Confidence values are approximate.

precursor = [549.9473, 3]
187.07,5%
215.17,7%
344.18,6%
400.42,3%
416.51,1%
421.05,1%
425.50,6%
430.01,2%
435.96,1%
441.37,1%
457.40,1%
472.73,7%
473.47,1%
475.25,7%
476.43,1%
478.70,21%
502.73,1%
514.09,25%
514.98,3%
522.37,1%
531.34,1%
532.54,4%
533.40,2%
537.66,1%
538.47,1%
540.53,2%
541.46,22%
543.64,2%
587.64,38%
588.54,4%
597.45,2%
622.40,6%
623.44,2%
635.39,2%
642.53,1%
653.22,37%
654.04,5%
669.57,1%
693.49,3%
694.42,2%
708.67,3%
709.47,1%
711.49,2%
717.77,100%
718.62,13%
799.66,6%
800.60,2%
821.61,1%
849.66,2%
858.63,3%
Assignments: 799.66 is y7, 400.42 is y7 2+, 514.09 is y9 2+ +AR, 653.22 is y11 2+ +MF, 717.77 is y12 2+ +E, 215.17 is b2 +DV, 344.18 is b3 +E, 622.40 is b5 +MF, 693.49 is b6 +A, 425.50 is b7 2+ +R, 187.07 is a2, 478.70 is y8 2+ or y12 3+, 587.64 is y10 2+ or b10 2+, 623.44 is b5 isotope, 694.42 is b6 isotope, 800.60 is y7 isotope
Matches: {"DVEMFARPNINSVR": "near certain, 99%"}
Error: +0.1 ppm
Cleavages seen: 5 of 13
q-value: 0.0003
Taxon: Selaginella moellendorffii
Neutral mass: 1646.820 Da

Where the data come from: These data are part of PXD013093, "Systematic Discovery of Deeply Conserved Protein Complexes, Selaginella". organism=Selaginella moellendorffii. Conditions of this sample: run type: fraction series; material: green tissue; extract: native protein extract, size exclusion chromatography; fraction: SEC fraction 30. The digesting enzyme was trypsin. MS used: Orbitrap Fusion Lumos. Fragments were measured at unit resolution, so match them within 0.5 m/z.